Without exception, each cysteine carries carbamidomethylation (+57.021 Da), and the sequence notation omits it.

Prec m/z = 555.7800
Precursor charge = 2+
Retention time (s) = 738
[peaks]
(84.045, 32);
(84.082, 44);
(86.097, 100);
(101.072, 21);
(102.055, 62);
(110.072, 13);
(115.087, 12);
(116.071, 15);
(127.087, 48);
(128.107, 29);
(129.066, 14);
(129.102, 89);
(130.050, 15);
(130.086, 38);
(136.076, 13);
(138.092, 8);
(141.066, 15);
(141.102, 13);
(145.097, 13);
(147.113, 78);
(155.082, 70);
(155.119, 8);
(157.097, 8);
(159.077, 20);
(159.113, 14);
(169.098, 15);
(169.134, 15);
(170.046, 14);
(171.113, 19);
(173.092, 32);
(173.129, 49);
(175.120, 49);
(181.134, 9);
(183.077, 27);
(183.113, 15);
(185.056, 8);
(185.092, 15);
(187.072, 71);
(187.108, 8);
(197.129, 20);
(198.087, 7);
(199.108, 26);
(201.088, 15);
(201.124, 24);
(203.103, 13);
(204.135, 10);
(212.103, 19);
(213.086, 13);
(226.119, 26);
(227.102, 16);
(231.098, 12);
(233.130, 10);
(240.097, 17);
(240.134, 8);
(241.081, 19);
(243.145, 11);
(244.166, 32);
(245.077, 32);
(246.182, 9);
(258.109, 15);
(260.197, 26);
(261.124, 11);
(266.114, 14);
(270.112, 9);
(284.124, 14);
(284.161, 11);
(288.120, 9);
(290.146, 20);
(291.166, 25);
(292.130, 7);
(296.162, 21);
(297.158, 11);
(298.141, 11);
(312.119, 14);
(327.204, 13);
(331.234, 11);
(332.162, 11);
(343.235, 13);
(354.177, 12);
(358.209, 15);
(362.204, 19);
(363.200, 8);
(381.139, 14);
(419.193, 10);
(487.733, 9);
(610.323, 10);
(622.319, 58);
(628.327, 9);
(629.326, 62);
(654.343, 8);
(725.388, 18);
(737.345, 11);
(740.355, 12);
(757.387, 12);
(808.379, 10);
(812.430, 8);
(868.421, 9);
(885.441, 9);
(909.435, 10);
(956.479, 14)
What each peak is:
* 175.120 = y1 +R
* 290.146 = y2 +D
* 419.193 = y3 +E
* 629.326 = y5 +PL
* 757.387 = y6 +Q
* 885.441 = y7 +Q
* 956.479 = y8 +A
* 155.082 = b2 +GP
* 226.119 = b3 +A
* 354.177 = b4 +Q
* 740.355 = y6-NH3
* 868.421 = y7-NH3
* 127.087 = a2
* 297.158 = internal-PAQ
* 84.045 = imm(E-H2O)
* 86.097 = imm(L/I)
* 101.072 = imm(Q)
* 102.055 = imm(E)
First choice: GPAQQPLEDR
Conf.: 99%
Formula: C46H75N15O17
Precursor error: -1.0 ppm
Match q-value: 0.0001
Source protein: Eukaryotic translation initiation factor 4 gamma 3 (EIF4G3, A0ABI8ALN3)
Position in protein: 75-84
Observed mass: 1109.545 Da

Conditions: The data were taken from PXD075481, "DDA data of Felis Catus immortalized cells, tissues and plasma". The sample is from Felis catus. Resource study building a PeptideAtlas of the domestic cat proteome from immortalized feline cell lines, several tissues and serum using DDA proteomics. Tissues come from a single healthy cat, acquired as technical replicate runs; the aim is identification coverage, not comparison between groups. Recorded for this sample: material: brain tissue; health: healthy. The proteins underwent trypsin digestion. Instrument used: Q Exactive HF. Fragmentation used: HCD.